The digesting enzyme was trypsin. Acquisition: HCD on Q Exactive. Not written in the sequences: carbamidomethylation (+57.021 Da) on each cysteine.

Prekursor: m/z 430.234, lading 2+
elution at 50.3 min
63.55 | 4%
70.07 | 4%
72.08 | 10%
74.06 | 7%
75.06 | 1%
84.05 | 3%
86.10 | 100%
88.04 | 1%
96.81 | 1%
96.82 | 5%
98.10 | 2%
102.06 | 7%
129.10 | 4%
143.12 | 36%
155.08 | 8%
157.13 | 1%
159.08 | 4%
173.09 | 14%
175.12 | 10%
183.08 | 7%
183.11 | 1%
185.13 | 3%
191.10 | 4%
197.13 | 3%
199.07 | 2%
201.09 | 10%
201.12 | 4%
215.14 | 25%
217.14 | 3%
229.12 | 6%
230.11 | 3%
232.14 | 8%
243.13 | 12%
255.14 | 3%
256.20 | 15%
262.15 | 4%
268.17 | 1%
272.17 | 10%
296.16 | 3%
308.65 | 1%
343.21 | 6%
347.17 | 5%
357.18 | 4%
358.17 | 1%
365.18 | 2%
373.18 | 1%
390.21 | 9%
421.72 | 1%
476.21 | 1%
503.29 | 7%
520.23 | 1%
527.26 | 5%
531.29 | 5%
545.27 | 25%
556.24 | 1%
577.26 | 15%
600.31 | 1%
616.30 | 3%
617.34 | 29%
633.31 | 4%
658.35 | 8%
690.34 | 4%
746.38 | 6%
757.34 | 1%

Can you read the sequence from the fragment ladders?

With m/z 430.234 and charge 2+, the precursor has a neutral mass of 858.453 Da.

y-ion ladder, read starting at the C-terminus, from H2O plus a proton (19.018):
y1 175.12: +156.10 = R
y2 262.15: +87.03 = S
y3 390.21: +128.06 = Q
y4 503.29: +113.08 = L/I
y5 617.34: +114.05 = N
y6 746.38: +129.04 = E
How far from the last y ion to MH+? 113.08 = L/I

Take a proton (1.007) as the start and read the b series from the N-terminus:
b2 243.13: +242.12 = a gap that may be E + L/I, or K + N (this step gives no order)
b3 357.18: +114.05 = N

Sequence matched: LENLQSR (theoretical mass 858.456 Da). Caveat: nothing in these steps tells L from I.

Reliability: 99%
What each peak is: imm E-H2O = 84.05; imm L/I = 86.10; imm E = 102.06; y1 = 175.12; a2 = 215.14; b2 = 243.13; y2 = 262.15; b3 = 357.18; y6-NH3++ = 365.18; y3-NH3 = 373.18; y3 = 390.21; p-NH3++ = 421.72; y4 = 503.29; y5-NH3 = 600.31; y5 = 617.34; y6 = 746.38